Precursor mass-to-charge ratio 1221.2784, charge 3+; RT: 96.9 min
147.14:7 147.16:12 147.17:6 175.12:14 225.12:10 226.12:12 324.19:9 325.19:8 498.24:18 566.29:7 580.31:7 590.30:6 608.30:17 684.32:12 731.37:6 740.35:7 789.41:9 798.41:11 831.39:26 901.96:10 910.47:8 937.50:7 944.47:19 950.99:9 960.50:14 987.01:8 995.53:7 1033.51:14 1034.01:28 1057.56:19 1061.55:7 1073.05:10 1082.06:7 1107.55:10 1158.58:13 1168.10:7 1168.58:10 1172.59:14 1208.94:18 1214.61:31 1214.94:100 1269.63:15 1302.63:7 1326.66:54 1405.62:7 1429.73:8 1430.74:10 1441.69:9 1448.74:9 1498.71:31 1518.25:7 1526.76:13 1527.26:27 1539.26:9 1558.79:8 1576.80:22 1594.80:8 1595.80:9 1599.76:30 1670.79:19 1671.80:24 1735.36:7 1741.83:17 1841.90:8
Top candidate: [+42.0106]-VTVEHPDKLEEKFPQVAATGDGPDIIFWAHDR picked at isotope +2 [very strong, 99%]
Modified residues: acetylation on the N-terminus; Share of listed intensity explained: 81%; Measured neutral mass: 3660.813 Da (M+2 peak); Order taken from the database: V1-H5, P6-L9, E10-F13, P14-Q15, A29-D31
Annotated peaks: 175.12 -> y1, 498.24 -> y4, 684.32 -> y5, 831.39 -> y6, 944.47 -> y7, 1057.56 -> y8, 1172.59 -> y9, 1269.63 -> y10, 1326.66 -> y11, 1441.69 -> y12, 1498.71 -> y13, 1599.76 -> y14, 1670.79 -> y15, 1741.83 -> y16, 1033.51 -> y19²⁺, 1526.76 -> y27²⁺, 608.30 -> b5, 1061.55 -> b9, 1594.80 -> b13, 910.47 -> b15²⁺, 995.53 -> b17²⁺, 1518.25 -> y27-NH3²⁺, 225.12 -> b2-H2O, 324.19 -> b3-H2O, 590.30 -> b5-H2O, 1302.63 -> b11-NH3, 1429.73 -> b12-H2O, 1430.74 -> b12-NH3, 1576.80 -> b13-H2O, 789.41 -> b13-NH3²⁺, 901.96 -> b15-NH3²⁺, 950.99 -> b16-H2O²⁺, 987.01 -> b17-NH3²⁺, 1073.05 -> b19-NH3²⁺, 1158.58 -> b21-H2O²⁺, 580.31 -> a5, 1214.61 -> p-H2O³⁺, 1214.94 -> p-NH3³⁺, 226.12 -> internal-PQ, 325.19 -> internal-PQV, 1034.01 -> y19²⁺+i, 1527.26 -> y27²⁺+i, 1595.80 -> b13+i, 1671.80 -> y15+i

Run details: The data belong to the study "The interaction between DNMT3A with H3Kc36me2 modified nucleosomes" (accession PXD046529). The sample originates from Homo sapiens. Sample details: material: recombinant DNMT3A1 (1-427) in complex with H3Kc36me2 nucleosomes; treatment: EDC/sulfo-NHS cross-linking; extract: gel bands above DNMT3A1 1-427, tryptic digest. The proteins had been digested by trypsin. Instrument of acquisition: Orbitrap Fusion Lumos.